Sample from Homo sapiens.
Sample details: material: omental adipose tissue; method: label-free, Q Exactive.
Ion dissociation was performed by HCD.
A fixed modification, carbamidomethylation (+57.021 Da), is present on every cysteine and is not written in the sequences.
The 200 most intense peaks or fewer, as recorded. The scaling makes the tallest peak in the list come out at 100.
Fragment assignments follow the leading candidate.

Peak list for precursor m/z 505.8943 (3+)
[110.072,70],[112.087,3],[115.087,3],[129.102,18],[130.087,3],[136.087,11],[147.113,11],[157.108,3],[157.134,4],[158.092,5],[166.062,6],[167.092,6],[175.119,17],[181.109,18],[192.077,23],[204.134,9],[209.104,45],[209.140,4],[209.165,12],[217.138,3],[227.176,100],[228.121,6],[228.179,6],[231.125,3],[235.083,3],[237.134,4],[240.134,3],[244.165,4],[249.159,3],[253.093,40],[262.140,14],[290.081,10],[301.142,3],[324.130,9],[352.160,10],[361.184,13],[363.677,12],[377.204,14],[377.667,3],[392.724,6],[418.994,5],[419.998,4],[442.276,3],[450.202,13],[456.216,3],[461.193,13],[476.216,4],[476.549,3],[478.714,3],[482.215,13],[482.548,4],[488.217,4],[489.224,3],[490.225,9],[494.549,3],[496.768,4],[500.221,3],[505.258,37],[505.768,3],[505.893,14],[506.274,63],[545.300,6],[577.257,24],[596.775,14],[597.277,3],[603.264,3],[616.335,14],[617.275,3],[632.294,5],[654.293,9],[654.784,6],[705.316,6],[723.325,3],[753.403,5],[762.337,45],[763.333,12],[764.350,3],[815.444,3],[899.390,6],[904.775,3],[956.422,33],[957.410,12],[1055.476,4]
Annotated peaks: 175.119 is y1 +R | 361.184 is y3 +GE | 490.225 is y4 +E | 577.257 is y5 +S | 705.316 is y6 +Q | 762.337 is y7 +G | 899.390 is y8 +H | 450.202 is y8++ | 956.422 is y9 +G | 478.714 is y9++ | 1055.476 is y10 +V | 596.775 is y11++ +H | 654.293 is y12++ +D | 482.215 is y13+++ +H | 209.104 is b2 +AH | 324.130 is b3 +D | 461.193 is b4 +H | 617.275 is b6 +VG | 377.667 is b7++ +H | 157.108 is y1-H2O | 158.092 is y1-NH3 | 181.109 is a2 | 500.221 is precursor-NH3+++ | 505.893 is precursor+++ | 209.140 is int(HV-CO) | 237.134 is int(HV) | 253.093 is int(HD) | 352.160 is int(DHV) | 110.072 is immonium H | 112.087 is immonium R-NH3 | 482.548 is y13+++ isotope | 597.277 is y11++ isotope
Best candidate: AHDHVGHGQSEGER (confidence 99%)
Modified residues: none
Molecular formula: C60H90N24O23
Calculated mass: 1514.6611 Da
Error: +0.0 ppm
Explained intensity: 48%
Protein match: Monoglyceride lipase (MGLL, Q99685)
Protein positions: 74-87
Protein's organism: Homo sapiens
Residues whose order the peaks leave open: G12-E13